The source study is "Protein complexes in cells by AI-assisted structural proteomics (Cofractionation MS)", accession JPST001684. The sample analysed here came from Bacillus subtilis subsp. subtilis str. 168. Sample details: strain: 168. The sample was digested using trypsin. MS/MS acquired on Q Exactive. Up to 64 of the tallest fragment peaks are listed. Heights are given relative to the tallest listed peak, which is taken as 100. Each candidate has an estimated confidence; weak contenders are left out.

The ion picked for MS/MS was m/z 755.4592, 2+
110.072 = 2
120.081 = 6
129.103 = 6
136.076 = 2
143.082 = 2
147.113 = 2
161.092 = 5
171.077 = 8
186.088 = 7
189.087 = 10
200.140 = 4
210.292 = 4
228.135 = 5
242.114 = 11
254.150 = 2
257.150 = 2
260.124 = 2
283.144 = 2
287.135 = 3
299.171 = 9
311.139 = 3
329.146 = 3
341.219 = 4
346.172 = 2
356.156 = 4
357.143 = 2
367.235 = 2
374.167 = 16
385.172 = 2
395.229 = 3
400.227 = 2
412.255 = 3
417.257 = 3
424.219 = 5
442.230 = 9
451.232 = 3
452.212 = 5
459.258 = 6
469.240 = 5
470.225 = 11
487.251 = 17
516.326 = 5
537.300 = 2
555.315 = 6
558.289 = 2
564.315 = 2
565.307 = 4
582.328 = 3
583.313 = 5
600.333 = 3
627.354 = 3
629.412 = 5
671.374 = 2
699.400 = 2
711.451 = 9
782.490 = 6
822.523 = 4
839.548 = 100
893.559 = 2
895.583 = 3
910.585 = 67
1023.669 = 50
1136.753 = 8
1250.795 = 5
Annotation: 129.103 -> y(1)-H2O, 147.113 -> y(1), 161.092 -> a(2), 171.077 -> b(2)-H2O, 186.088 -> internal-AN, 189.087 -> b(2), 200.140 -> internal-NL-CO, 228.135 -> internal-NL, 242.114 -> b(3)-H2O, 260.124 -> b(3), 287.135 -> internal-TAN, 299.171 -> internal-ANL, 341.219 -> internal-NLL, 346.172 -> a(4), 356.156 -> b(4)-H2O, 357.143 -> b(4)-NH3, 374.167 -> b(4), 400.227 -> y(3)-NH3, 412.255 -> internal-ANLL, 417.257 -> y(3), 459.258 -> a(5), 469.240 -> b(5)-H2O, 470.225 -> b(5)-NH3, 487.251 -> b(5), 516.326 -> y(4), 582.328 -> b(6)-H2O, 583.313 -> b(6)-NH3, 600.333 -> b(6), 629.412 -> y(5), 671.374 -> b(7), 822.523 -> y(7)-NH3, 839.548 -> y(7), 893.559 -> y(8)-NH3, 910.585 -> y(8), 1023.669 -> y(9), 1136.753 -> y(10), 1250.795 -> y(11)
Candidates, best first: {"STANLLAPIIVNRK": 0.99}
Formula: C67H120N20O19 | Monoisotopic mass: 1508.9039 Da | Mass error: -0.0 ppm | Matched intensity: 81% | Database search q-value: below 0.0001 | Order not fixed by the main ion series: S1-T2, P8-I9, N12-R13